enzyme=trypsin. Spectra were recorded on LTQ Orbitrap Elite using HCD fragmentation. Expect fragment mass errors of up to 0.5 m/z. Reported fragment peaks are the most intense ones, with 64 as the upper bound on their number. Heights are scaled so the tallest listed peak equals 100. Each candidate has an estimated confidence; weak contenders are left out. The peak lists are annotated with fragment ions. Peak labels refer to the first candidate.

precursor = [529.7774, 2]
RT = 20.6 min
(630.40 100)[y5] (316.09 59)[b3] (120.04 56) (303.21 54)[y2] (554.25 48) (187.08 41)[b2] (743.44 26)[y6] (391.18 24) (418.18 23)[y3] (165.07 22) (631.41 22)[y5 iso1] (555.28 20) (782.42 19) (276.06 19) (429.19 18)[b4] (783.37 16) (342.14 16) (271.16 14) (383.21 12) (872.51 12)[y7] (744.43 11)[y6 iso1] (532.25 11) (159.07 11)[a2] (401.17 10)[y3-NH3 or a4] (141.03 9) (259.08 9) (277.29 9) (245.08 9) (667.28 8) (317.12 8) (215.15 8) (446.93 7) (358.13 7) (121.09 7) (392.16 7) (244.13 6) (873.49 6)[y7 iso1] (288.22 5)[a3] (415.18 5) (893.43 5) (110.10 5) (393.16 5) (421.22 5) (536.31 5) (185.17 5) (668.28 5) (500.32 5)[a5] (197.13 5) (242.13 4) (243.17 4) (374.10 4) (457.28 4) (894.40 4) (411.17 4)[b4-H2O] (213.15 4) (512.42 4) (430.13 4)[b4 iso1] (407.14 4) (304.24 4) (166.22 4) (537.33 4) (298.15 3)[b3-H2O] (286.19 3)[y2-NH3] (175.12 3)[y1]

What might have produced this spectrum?
ADEIVLDQR
Certainty: secure, 99%
Lower-ranked matches: n/a

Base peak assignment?
m/z 630.40 = y5; the last 5 residues (VLDQR), charge 1+.

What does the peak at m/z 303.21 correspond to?
Assignment for m/z 303.21: y2, i.e. the last 2 residues (QR), charge 1+.

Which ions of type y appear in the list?
y1, y2, y3, y5, y6 and y7.